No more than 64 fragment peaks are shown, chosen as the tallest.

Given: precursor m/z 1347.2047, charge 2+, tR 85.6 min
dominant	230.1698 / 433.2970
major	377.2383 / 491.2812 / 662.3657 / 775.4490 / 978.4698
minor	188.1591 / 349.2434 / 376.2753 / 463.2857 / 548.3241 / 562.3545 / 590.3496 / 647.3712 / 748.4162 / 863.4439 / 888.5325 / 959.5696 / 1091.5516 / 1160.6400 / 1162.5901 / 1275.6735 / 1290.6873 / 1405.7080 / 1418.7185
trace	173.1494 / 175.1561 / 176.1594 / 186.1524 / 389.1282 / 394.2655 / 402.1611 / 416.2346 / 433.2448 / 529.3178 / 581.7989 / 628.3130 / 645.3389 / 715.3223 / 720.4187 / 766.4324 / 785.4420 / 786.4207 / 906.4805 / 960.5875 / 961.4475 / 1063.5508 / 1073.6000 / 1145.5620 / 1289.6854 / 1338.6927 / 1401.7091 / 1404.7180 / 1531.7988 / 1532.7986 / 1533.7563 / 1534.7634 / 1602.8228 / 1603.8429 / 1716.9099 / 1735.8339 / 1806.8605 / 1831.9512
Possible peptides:
- (tmt)-FNVGTDDIAIEESNAIINDGK(tmt) (confidence 99%)
Modified residues: a TMT 6/10/11-plex tag on the N-terminus and a TMT 6/10/11-plex tag on K21
Molecular formula: C111[13C]8H191N27[15N]2O41
Theoretical neutral mass: 2692.3961 Da
Backbone bonds with an ion: 20 of 20
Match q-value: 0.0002
Stretches of unproven order: none
Matched peaks:
376.28 → y1
433.30 → y2
548.32 → y3
662.37 → y4
775.45 → y5
888.53 → y6
959.57 → y7
1073.60 → y8
1160.64 → y9
1289.69 → y10
645.34 → y10++
1418.72 → y11
1531.80 → y12
377.24 → b1
491.28 → b2
590.35 → b3
647.37 → b4
748.42 → b5
863.44 → b6
978.47 → b7
1091.55 → b8
1162.59 → b9
1275.67 → b10
1404.72 → b11
1533.76 → b12
1401.71 → y11-NH3
961.45 → b7-NH3
1145.56 → b9-NH3
349.24 → a1
463.29 → a2
562.35 → a3
720.42 → a5
1338.69 → precursor-NH3++
389.13 → GTDD internal
402.16 → ESNA internal
230.17 → whole tag
1290.69 → y10 M+1
1532.80 → y12 M+1
1534.76 → b12 M+1

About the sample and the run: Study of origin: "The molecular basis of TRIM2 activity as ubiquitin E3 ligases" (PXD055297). Species listed for the study: Homo sapiens and Mus musculus. Sample conditions: method: TMT isobaric labelling, high pH reversed-phase fractionation, nanoLC-MS/MS DDA; fraction: fraction 10. Protein cleavage by trypsin. Method used for fragmentation: HCD.